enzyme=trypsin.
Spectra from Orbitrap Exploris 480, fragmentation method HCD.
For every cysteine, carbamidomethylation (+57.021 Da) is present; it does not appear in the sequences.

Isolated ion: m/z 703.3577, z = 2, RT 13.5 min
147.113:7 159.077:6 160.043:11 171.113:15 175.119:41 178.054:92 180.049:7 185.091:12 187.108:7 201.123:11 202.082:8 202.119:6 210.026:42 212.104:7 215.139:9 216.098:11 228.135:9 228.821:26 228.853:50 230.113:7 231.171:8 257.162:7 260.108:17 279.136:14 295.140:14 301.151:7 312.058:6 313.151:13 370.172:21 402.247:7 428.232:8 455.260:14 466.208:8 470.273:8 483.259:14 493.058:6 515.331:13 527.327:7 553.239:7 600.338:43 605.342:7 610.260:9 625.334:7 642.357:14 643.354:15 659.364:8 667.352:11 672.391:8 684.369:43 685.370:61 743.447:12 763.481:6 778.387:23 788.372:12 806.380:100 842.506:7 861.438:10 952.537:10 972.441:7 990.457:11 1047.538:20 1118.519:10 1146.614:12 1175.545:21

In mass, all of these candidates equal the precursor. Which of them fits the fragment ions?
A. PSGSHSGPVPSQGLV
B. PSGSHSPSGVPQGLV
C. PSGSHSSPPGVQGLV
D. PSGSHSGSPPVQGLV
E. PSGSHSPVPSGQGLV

A; PSGSHSGPVPSQGLV. Ion matches (b and y): 10 for A, 7 for B, 7 for C, 8 for D and 7 for E.

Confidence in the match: 99%
Assigned peaks: y2 231.171, y6 600.338, b2 185.091, b5 466.208, b6 553.239, b7 610.260, b9 806.380, b11 990.457, b12 1118.519, b13 1175.545, b9-H2O 788.372, b11-H2O 972.441, a9 778.387, internal PSQ-H2O 295.140, internal PSQ 313.151, internal PSQG 370.172, internal PSQGL 483.259